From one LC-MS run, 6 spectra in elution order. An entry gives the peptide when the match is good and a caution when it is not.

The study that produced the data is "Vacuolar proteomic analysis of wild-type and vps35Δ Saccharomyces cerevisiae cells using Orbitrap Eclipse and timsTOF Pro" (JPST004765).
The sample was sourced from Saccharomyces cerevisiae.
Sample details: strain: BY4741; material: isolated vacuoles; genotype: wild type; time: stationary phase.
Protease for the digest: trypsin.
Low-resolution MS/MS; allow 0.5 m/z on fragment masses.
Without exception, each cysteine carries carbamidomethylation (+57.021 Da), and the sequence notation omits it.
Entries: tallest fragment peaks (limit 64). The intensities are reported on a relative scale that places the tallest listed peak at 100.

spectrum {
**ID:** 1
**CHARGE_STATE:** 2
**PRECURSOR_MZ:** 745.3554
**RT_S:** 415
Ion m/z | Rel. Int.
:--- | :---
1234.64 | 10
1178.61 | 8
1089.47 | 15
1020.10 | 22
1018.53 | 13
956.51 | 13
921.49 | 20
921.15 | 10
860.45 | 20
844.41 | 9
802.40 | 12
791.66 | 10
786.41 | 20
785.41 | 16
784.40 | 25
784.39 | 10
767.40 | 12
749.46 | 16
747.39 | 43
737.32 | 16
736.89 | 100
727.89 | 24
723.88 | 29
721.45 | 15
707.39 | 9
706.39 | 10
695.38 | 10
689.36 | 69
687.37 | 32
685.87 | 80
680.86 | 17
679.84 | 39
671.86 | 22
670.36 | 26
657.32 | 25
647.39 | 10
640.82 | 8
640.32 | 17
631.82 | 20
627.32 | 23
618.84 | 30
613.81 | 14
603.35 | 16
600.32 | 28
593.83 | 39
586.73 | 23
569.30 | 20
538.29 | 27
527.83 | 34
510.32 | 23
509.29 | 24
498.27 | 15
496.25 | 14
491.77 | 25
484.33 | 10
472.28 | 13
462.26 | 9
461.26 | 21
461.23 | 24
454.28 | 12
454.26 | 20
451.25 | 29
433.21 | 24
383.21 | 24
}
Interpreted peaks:
y5 498.27
y8 784.40
y10 1018.53
y13^2 640.32
b5 472.28
b7 706.39
b11 1089.47
b14^2 685.87
y4-H2O 383.21
y14-H2O^2 679.84
b5-H2O 454.26
y9^2 or b9^2 461.23
y6 or b6 569.30
y9 or b9 921.49
y8 13C 785.41
Suggested sequence: LPSSSPHSQAPSGHT
Reliability: 0.99
Lower-ranked matches: n/a
Modifications: none | Intensity explained: 25% | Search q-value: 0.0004 | Species: Saccharomyces cerevisiae

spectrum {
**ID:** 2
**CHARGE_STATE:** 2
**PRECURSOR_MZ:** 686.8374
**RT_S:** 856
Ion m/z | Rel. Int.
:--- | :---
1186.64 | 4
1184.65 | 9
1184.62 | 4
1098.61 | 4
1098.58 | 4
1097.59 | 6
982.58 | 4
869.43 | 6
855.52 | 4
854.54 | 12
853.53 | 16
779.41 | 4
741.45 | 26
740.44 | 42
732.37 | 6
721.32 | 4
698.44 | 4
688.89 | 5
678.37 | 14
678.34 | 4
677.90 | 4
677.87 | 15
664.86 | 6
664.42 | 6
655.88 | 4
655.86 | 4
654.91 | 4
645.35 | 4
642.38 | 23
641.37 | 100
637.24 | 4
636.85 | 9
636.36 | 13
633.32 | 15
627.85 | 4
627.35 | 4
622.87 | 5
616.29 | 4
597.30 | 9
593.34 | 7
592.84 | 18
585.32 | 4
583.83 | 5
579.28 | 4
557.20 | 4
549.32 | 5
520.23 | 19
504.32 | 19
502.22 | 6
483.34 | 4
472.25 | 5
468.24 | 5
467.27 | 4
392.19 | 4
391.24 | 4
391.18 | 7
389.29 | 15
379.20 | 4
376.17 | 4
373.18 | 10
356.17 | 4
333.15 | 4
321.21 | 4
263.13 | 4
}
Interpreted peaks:
y4 389.29
y5 504.32
y6 641.37
y6^2 321.21
y7 740.44
y8 853.53
b4 520.23
b5 633.32
parent-H2O^2 677.87
y6 13C 642.38
y7 13C 741.45
Suggested sequence: VEYKIVHDDPAS
Reliability: 0.99
Lower-ranked matches: n/a
Modifications: none | Intensity explained: 50% | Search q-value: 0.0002 | Species: Saccharomyces cerevisiae

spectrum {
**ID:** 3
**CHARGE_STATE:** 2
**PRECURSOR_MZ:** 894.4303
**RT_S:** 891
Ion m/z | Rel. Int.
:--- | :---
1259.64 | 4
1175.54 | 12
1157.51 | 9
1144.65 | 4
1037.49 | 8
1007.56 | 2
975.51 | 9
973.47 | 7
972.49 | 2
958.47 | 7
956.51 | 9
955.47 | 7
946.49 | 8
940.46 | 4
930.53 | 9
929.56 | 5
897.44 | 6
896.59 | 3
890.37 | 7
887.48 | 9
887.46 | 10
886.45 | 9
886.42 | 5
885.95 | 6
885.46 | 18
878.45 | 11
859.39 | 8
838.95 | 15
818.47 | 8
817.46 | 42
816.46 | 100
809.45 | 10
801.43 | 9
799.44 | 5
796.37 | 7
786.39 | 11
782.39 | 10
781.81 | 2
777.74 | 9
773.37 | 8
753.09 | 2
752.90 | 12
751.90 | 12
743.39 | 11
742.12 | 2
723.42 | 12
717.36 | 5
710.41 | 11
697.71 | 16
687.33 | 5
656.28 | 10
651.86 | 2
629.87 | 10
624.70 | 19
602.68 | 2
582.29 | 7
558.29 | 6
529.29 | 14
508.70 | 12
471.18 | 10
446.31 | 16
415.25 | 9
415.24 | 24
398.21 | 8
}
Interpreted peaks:
y4 446.31
y8 816.46
y9 929.56
y11 1144.65
y12 1259.64
y13^2 687.33
y14^2 751.90
y15^2 801.43
b3 415.24
b4 529.29
b7 859.39
b8 972.49
y5-NH3 558.29
y8-NH3 799.44
b3-NH3 398.21
b8-NH3 955.47
a6 717.36
parent-H2O^2 885.46
y8 13C 817.46
Suggested sequence: WVENDTNIPSGESLAR
Reliability: 0.99
Lower-ranked matches: n/a
Modifications: none | Intensity explained: 44% | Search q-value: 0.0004 | Species: Saccharomyces cerevisiae

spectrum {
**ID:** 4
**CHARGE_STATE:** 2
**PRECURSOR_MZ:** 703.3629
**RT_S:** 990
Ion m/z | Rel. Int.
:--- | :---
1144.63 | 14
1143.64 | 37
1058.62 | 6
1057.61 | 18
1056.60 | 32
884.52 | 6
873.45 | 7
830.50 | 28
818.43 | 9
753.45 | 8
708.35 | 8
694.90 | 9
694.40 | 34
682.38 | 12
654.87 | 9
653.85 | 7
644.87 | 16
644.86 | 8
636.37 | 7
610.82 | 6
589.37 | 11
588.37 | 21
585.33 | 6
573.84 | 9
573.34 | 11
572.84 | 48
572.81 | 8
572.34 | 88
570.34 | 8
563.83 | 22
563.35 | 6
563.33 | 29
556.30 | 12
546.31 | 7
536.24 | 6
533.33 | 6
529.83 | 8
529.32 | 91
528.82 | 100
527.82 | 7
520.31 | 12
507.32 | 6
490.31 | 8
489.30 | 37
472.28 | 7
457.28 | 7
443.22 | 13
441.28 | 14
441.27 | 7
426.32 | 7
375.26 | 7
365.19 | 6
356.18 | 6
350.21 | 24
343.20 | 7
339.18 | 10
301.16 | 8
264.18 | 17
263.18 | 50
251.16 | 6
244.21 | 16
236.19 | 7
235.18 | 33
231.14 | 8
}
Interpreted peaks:
y3 375.26
y4 489.30
y5 588.37
y7 830.50
y9 1056.60
y9^2 528.82
y10 1143.64
y10^2 572.34
y11^2 653.85
b2 263.18
b3 350.21
b7 818.43
y4-NH3 472.28
y5-H2O 570.34
y10-H2O^2 563.33
y11-H2O^2 644.87
a2 235.18
parent-H2O^2 694.40
y4 13C 490.31
y5 13C 589.37
y9 13C 1057.61
y10 13C 1144.63
Suggested sequence: VYSPEELVNVEK
Reliability: 0.99
Lower-ranked matches: n/a
Modifications: none | Intensity explained: 56% | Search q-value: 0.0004 | Species: Saccharomyces cerevisiae

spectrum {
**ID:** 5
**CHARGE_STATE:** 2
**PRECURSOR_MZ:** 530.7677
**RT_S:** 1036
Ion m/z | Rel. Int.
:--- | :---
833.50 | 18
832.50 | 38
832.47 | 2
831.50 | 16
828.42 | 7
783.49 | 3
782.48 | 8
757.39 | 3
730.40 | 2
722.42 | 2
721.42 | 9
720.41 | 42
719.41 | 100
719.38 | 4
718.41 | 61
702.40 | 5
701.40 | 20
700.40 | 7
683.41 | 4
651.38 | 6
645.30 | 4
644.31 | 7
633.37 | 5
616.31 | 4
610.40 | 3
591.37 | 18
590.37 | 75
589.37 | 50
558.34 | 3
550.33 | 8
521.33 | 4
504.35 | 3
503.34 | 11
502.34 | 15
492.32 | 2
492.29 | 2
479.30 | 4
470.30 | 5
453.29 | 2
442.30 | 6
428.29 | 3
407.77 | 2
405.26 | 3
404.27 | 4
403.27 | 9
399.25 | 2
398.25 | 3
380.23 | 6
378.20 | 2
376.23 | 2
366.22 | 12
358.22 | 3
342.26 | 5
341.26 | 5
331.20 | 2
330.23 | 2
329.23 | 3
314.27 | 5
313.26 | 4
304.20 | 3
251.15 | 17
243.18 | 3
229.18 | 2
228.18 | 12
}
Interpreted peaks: nothing assigned
Suggested sequence: not identified

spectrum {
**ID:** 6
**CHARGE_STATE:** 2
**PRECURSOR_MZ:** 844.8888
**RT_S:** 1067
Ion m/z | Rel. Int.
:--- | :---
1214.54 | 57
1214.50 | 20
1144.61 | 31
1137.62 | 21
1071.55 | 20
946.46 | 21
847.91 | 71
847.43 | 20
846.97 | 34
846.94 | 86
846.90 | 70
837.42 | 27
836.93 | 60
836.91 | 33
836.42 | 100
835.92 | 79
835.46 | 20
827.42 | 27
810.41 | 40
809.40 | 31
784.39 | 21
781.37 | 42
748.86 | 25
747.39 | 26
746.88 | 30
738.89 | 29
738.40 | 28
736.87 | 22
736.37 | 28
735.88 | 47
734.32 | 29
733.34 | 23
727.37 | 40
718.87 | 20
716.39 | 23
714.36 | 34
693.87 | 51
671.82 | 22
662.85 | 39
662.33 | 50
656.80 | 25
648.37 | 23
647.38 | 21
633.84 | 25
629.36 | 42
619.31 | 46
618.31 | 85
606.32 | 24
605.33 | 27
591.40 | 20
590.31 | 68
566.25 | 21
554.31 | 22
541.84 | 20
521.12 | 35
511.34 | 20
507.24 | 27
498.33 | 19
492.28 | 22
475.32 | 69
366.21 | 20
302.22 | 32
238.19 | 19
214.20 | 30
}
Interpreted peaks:
y4 475.32
y5 590.31
y6 647.38
y9 1071.55
y11^2 662.33
y12^2 735.88
y13^2 809.40
b3 366.21
b5 618.31
b6 781.37
b10 1214.54
b11^2 671.82
parent-H2O^2 835.92
y5 13C 591.40
b5 13C 619.31
Suggested sequence: AFFDHYFNGDQISK
Reliability: 0.99
Lower-ranked matches: n/a
Modifications: none | Intensity explained: 30% | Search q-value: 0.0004 | Species: Saccharomyces cerevisiae